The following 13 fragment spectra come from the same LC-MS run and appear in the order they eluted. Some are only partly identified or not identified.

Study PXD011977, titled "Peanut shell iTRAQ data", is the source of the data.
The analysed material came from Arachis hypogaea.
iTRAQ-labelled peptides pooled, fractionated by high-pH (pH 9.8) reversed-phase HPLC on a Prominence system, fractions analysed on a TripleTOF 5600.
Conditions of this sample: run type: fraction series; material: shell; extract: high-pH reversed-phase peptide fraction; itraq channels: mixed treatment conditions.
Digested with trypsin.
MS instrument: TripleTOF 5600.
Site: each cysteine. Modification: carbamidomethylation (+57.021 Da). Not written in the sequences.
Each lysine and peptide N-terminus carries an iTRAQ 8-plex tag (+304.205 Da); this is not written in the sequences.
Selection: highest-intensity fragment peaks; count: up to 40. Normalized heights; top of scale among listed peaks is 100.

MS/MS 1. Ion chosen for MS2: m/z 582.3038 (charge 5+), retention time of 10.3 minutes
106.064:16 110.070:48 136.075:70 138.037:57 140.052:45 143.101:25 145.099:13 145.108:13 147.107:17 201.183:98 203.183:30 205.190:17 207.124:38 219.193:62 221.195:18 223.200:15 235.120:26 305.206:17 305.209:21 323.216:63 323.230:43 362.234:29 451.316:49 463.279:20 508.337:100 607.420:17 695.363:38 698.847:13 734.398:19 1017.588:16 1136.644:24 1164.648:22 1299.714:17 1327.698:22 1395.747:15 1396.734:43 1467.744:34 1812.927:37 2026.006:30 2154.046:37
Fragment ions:
- y1, 451.316
- b7, 1017.588
- a8, 1136.644
- b8, 1164.648
- y9, 1299.714
- y10, 1396.734
- b14, 1812.927
Candidate: MGPISQVFSM[Oxidation]LPGFSSELMPK
Match confidence: 0.15
Alternatives: MGPISQVFSMLPGFSSELM[Oxidation]PK, probability 0.10; GSFLPFFDELSSYLTPM[Oxidation]FGK, probability 0.10

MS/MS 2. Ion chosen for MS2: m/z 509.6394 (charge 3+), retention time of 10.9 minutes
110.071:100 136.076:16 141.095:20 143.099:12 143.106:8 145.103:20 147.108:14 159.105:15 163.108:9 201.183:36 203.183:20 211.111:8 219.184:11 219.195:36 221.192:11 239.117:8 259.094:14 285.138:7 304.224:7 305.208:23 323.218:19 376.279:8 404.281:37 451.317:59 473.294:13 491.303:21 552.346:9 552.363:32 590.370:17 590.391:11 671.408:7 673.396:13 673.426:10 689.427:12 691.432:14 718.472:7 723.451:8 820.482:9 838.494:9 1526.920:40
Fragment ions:
- imm(H), 110.071
- a1, 376.279
- b1, 404.281
- y1, 451.317
- b2-H2O, 473.294
- y2, 552.363
- b3, 590.391
- y3-H2O, 671.408
- b4-H2O, 673.426
- y3, 689.427
- b4, 691.432
- b5-H2O, 820.482
- b5, 838.494
- prec, 1526.920
Candidate: VSVTFHTK
Match confidence: 0.99
Formula: C56[13C]14H115N17[15N]2O18 | Calculated mass: 1525.9078 Da | Bonds covered: 6 of 7 | Residues whose order the peaks leave open: S2-V3

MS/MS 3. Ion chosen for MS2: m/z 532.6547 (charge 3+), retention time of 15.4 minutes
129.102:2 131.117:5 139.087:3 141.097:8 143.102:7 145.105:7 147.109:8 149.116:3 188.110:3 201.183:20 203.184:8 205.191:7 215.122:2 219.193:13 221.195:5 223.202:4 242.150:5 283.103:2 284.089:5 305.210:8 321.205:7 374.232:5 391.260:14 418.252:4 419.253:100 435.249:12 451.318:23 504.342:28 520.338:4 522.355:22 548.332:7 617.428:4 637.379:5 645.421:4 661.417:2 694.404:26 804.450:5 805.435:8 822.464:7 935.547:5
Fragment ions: nothing assigned
Candidate: not identified

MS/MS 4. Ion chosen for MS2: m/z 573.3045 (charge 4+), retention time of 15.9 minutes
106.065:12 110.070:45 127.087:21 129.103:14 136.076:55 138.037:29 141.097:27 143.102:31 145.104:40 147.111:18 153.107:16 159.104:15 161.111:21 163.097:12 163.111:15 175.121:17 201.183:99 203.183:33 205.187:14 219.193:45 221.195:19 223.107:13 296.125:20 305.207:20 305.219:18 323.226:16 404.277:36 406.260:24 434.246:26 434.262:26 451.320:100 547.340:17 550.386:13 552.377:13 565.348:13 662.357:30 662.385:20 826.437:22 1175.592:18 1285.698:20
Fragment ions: nothing assigned
Candidate: unknown

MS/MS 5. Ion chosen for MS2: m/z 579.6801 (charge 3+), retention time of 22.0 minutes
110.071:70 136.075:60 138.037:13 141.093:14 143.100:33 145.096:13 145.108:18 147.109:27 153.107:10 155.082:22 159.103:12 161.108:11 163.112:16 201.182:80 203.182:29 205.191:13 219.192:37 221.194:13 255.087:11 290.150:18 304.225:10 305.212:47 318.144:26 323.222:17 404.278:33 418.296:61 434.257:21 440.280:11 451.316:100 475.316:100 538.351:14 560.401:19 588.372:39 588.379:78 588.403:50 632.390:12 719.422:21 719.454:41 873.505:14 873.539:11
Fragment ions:
- imm(H), 110.071
- imm(Y), 136.075
- int. PG, 155.082
- tag ion, 305.212
- int. PGY, 318.144
- b1, 418.296
- y1, 451.316
- b2, 475.316
- a3, 560.401
- y2, 588.379
- b3, 588.403
- b4, 719.454
- b6, 873.505
Candidate: IGIMPGYIHK
Match confidence: 0.85
Formula: C67[13C]14H133N19[15N]2O18S | Calculated mass: 1736.0269 Da | Bonds covered: 7 of 9 | Residues whose order the peaks leave open: P5-G6, Y7-I8

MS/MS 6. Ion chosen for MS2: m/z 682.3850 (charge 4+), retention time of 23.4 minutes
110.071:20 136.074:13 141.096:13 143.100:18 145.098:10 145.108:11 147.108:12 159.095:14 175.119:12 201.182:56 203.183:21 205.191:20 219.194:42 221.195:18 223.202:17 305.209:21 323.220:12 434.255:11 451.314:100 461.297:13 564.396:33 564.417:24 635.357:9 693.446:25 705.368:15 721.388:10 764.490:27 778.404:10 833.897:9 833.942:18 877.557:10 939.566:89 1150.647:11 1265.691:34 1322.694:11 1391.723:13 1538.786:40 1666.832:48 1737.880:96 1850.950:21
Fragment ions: nothing assigned
Candidate: no peptide assigned

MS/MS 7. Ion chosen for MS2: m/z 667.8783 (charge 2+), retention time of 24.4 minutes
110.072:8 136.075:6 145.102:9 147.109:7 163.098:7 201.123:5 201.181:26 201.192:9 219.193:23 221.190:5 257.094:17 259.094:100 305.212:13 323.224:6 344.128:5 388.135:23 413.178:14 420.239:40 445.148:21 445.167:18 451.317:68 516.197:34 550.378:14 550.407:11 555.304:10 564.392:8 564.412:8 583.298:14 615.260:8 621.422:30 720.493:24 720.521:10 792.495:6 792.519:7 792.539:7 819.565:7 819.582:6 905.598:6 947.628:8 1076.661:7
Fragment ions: nothing assigned
Candidate: no reliable match

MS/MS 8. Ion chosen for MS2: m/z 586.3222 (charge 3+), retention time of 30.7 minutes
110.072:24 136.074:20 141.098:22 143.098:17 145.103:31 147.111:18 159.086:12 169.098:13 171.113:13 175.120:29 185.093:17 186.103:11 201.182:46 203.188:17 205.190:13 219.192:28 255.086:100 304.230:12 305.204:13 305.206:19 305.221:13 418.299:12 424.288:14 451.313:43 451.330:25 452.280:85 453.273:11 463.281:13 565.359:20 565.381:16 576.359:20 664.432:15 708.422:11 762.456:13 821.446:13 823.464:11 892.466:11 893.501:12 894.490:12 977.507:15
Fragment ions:
- y1, 175.120
- a1, 424.288
- b1, 452.280
- b2, 565.359
- b4-H2O, 762.456
- y9, 977.507
Candidate: FIQSPAGTLTFDR
Match confidence: 0.90
Formula: C73[13C]7H125N20[15N]O23 | Calculated mass: 1755.9462 Da | Bonds covered: 4 of 12 | Protein: Purple acid phosphatase (Ahy_A03g011025, A0A445DPC3) | Residues whose order the peaks leave open: Q3-S4, P5-D12

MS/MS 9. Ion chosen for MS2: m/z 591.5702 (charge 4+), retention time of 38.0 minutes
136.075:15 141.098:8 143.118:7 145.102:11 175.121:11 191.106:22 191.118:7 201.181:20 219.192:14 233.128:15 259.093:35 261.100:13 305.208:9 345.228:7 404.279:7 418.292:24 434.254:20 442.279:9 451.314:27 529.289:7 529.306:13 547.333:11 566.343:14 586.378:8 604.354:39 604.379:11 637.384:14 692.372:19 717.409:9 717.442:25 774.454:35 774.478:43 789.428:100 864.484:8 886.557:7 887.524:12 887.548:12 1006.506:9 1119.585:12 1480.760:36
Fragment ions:
- y1, 451.314
- y2, 566.343
- b6, 1006.506
- b7, 1119.585
- b10, 1480.760
Candidate: AEREESLVFDVAFDK
Match confidence: 0.90
Formula: C92[13C]14H167N25[15N]2O33 | Calculated mass: 2362.2630 Da | Bonds covered: 5 of 14 | Protein: Tyrosinase copper-binding domain-containing protein (Ahy_A03g011642, A0A445DRB1) | Residues whose order the peaks leave open: A1-S6, V8-D10, V11-F13
Looks chimeric with: ELGIGIVPYSPLGR [z=3] - y4 442.279, y5 529.306, b3 604.354, y6 692.372, b4 717.442, b6 887.548

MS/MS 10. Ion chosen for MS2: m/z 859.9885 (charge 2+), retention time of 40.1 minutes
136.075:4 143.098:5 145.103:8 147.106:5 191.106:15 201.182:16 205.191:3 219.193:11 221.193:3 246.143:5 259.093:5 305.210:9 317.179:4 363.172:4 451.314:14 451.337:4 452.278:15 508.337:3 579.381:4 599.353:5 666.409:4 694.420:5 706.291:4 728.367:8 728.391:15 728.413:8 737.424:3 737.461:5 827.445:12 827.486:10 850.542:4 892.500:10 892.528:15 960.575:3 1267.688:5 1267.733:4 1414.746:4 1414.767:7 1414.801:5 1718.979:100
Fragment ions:
- tag ion, 305.210
- y1, 451.314
- b1, 452.278
- b2, 599.353
- y3, 694.420
- b3, 728.391
- b4, 827.445
- y5, 892.528
- y8, 1267.688
Candidate: FFEVPTGWK
Match confidence: 0.99
Formula: C70[13C]14H123N17[15N]2O19 | Calculated mass: 1717.9653 Da | Bonds covered: 6 of 8 | Residues whose order the peaks leave open: P5-T6, G7-W8

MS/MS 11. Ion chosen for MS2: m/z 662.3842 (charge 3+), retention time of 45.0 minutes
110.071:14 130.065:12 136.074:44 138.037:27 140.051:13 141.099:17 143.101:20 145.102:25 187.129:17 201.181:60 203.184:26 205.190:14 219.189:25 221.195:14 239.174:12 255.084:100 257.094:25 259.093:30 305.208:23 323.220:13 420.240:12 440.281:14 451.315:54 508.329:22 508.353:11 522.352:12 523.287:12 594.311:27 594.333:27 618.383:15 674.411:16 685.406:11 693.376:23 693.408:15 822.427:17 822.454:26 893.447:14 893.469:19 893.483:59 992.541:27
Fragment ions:
- y1, 451.315
- b2, 523.287
- b3, 594.333
- b5, 822.427
- b6, 893.469
- b7, 992.541
Candidate: SMAVEAVLLMQGK
Match confidence: 0.99
Formula: C73[13C]14H153N21[15N]2O24S2 | Calculated mass: 1984.1311 Da | Bonds covered: 6 of 12 | Residues whose order the peaks leave open: S1-M2, V4-E5, L8-G12

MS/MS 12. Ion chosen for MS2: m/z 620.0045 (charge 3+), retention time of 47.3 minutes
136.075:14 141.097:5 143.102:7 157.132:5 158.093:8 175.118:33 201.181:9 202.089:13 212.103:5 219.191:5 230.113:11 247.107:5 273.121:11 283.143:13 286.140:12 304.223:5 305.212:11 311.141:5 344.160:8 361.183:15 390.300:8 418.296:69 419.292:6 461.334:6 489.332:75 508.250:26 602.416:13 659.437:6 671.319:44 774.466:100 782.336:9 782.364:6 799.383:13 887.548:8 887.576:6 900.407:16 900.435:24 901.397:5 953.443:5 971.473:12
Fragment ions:
- imm(Y), 136.075
- y1-NH3, 158.093
- y1, 175.118
- int. TQ-H2O, 212.103
- int. TQ, 230.113
- y2-NH3, 273.121
- int. IGD, 286.140
- tag ion, 305.212
- y3-NH3, 344.160
- y3, 361.183
- a1, 390.300
- b1, 418.296
- a2, 461.334
- b2, 489.332
- y4, 508.250
- b3, 602.416
- b4, 659.437
- y5, 671.319
- b5, 774.466
- b6, 887.548
- y8-H2O, 953.443
Candidate: LAIGDLATQYFADR
Match confidence: 0.99
Formula: C77[13C]7H132N21[15N]O25 | Calculated mass: 1856.9939 Da | Bonds covered: 10 of 13 | Residues whose order the peaks leave open: A7-Q9, A12-D13

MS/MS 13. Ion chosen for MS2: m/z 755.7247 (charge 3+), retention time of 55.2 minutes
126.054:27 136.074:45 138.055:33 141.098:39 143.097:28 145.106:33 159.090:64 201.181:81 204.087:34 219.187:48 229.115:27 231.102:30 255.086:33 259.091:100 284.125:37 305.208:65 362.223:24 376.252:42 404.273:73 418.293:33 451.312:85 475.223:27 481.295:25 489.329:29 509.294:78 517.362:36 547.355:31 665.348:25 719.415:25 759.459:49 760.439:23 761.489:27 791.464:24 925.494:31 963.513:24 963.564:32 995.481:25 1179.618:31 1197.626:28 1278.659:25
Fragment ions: nothing assigned
Candidate: not identified